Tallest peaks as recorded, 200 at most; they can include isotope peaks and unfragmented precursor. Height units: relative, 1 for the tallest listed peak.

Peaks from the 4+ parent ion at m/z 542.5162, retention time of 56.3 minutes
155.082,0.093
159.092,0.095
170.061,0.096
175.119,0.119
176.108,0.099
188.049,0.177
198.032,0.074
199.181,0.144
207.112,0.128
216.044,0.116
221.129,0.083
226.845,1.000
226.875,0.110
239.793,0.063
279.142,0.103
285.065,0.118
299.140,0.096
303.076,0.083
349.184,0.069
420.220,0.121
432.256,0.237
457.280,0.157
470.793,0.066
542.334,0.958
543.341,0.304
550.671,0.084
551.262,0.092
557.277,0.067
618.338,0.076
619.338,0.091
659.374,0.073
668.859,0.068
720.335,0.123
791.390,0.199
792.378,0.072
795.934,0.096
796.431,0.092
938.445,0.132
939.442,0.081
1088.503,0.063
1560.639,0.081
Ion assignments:
y7	791.390
y8	938.445
y6	720.335
y4	420.220
y1	175.119
y5^2+	279.142
y9^2+	551.262
a2	221.129
y8 isotope	939.442
y3	349.184
y5	557.277
Candidate peptides:
* FTC(cam)KVPGLYYFAYHASSR (confidence 90%)
Chemical formula: C102H143N25O26S; Error: +0.0 ppm; Explained intensity: 19%; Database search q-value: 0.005; Neutral mass: 2166.036 Da; Residues whose order the peaks leave open: F1-Y9

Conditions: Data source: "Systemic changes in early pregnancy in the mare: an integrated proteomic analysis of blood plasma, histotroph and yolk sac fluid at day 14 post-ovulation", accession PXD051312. The sample was sourced from Equus caballus. Enzyme used for proteolysis: trypsin. The technique used to fragment the peptides was HCD.